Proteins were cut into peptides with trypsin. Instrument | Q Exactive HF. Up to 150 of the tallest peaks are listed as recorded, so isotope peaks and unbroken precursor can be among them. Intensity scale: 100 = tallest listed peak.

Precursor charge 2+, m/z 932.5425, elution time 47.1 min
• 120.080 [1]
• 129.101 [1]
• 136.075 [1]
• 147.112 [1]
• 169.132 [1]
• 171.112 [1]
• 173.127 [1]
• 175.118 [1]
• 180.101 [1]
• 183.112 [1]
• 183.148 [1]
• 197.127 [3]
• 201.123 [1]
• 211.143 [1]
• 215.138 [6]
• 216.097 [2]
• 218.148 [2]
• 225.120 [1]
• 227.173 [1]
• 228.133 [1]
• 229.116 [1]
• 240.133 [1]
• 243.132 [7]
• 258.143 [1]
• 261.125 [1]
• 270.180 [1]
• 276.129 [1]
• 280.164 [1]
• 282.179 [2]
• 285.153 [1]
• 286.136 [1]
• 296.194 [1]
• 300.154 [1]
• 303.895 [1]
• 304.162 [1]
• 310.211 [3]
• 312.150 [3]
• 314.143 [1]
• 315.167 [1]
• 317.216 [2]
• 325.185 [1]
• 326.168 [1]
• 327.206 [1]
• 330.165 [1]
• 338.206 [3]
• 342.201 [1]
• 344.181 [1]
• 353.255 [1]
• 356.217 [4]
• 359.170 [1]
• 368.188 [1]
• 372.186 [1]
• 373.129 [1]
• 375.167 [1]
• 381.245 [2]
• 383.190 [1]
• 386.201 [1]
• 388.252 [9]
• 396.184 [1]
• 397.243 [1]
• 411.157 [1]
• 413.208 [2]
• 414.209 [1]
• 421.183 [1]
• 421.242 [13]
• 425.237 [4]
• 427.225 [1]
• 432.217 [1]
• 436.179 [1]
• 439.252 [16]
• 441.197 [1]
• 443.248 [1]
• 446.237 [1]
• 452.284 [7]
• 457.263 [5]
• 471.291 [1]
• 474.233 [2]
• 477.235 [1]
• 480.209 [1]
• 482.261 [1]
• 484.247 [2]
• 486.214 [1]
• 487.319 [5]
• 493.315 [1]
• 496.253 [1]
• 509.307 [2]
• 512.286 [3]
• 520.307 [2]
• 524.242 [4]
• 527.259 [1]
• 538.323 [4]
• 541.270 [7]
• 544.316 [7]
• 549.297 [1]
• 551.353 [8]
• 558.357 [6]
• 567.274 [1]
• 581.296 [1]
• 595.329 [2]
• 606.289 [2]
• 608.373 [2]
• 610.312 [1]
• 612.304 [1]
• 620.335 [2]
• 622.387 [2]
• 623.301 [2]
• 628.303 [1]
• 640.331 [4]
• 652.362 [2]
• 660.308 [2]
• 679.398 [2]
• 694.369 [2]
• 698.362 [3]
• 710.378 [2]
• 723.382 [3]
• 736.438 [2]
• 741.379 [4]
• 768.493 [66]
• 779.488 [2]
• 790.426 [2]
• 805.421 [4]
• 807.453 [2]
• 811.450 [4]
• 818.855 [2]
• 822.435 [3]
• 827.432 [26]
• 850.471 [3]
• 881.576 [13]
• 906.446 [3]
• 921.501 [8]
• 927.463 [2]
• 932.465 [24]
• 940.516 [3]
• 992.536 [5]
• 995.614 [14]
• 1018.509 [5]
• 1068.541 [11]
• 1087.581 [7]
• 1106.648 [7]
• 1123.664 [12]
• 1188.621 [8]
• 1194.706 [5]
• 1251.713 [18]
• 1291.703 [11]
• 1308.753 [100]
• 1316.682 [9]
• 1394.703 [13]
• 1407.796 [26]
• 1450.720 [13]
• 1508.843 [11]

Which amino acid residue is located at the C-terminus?
K, lysine.

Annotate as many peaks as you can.
147.112 = y(1) | 218.148 = y(2) | 317.216 = y(3) | 388.252 = y(4) | 487.319 = y(5) | 558.357 = y(6) | 768.493 = y(8) | 881.576 = y(9) | 995.614 = y(10) | 1194.706 = y(12) | 1308.753 = y(14) | 243.132 = b(2) | 356.217 = b(3) | 457.263 = b(4) | 129.101 = y(1)-H2O | 201.123 = y(2)-NH3 | 1106.648 = y(11)-NH3 | 225.120 = b(2)-H2O | 338.206 = b(3)-H2O | 439.252 = b(4)-H2O | 538.323 = b(5)-H2O | 652.362 = b(7)-H2O | 215.138 = a(2) | 171.112 = int. AV | 183.148 = int. LP-CO | 211.143 = int. LP | 227.173 = int. LL | 228.133 = int. NL | 240.133 = int. TVG-H2O | 258.143 = int. TVG | 270.180 = int. VAV | 282.179 = int. PLA | 285.153 = int. VGGA | 314.143 = int. AQN | 315.167 = int. TVGG | 325.185 = int. NLP | 381.245 = int. PLAV | 427.225 = int. AQNL | 452.284 = int. PLAVA | 551.353 = int. PLAVAV

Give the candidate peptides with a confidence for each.
#1 ELLTVGGAQNLPLAVAVAK: 99%

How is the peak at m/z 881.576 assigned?
The ion y(9) gives the peak at m/z 881.576; it corresponds to the last 9 residues (LPLAVAVAK), charge 1+.

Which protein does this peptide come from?
Clathrin heavy chain (PPAR00522_LOCUS12783, A0A7S0V4E8, Polytomella parva), residues 675 to 693.

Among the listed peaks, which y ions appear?
y1, y2, y3, y4, y5, y6, y8, y9, y10, y12 and y14.

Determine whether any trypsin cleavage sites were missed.
No missed cleavages.